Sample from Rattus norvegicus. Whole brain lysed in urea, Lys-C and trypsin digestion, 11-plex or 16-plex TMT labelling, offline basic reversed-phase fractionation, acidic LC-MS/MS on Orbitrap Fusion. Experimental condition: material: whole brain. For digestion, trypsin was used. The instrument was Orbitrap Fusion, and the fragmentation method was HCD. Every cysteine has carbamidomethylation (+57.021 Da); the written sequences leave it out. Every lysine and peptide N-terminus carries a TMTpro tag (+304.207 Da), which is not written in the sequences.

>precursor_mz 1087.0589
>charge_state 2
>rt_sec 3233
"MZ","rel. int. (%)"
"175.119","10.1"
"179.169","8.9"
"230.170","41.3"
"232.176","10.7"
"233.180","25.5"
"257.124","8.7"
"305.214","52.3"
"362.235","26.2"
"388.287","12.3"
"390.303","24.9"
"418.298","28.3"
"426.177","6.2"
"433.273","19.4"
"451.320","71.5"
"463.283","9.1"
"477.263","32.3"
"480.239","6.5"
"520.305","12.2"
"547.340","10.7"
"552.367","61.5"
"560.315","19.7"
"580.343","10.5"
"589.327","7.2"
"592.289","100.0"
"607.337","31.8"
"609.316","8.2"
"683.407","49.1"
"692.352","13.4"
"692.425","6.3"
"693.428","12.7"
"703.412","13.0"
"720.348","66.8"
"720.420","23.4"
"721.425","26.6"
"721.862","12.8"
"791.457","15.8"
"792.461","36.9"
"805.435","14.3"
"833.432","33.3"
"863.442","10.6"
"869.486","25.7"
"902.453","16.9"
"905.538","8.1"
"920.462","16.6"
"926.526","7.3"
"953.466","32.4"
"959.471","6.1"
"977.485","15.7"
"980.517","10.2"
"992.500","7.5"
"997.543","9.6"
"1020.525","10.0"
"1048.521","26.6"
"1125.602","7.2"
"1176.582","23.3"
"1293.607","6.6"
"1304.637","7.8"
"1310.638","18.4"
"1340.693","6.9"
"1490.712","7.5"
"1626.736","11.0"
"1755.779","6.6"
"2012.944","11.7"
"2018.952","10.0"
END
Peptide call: GDDQLSGAQQWMTK
Chance of being right: 99%
Lower-ranked matches: none
Modifications: only the fixed ones
Monoisotopic mass: 2172.1130 Da
Precursor mass error: -4.5 ppm
Intensity explained: 55%
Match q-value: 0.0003
Protein: Papillary renal cell carcinoma (Translocation-associated) (Predicted) (Prcc, A0A9K3Y8G4)
Position in protein: 413-426
Taxon: Rattus norvegicus
Neutral mass: 2172.103 Da
Peaks accounted for:
m/z 451.320: y1 +K
m/z 552.367: y2 +T
m/z 683.407: y3 +M
m/z 869.486: y4 +W
m/z 997.543: y5 +Q
m/z 1125.602: y6 +Q
m/z 1340.693: y9 +SGA
m/z 362.235: b1 +G
m/z 477.263: b2 +D
m/z 592.289: b3 +D
m/z 720.348: b4 +Q
m/z 833.432: b5 +L
m/z 920.462: b6 +S
m/z 977.485: b7 +G
m/z 1048.521: b8 +A
m/z 1176.582: b9 +Q
m/z 1304.637: b10 +Q
m/z 1490.712: b11 +W
m/z 980.517: y5-NH3
m/z 902.453: b6-H2O
m/z 959.471: b7-H2O
m/z 692.352: a4
m/z 805.435: a5
m/z 1020.525: a8
m/z 257.124: QQ internal
m/z 305.214: cleaved tag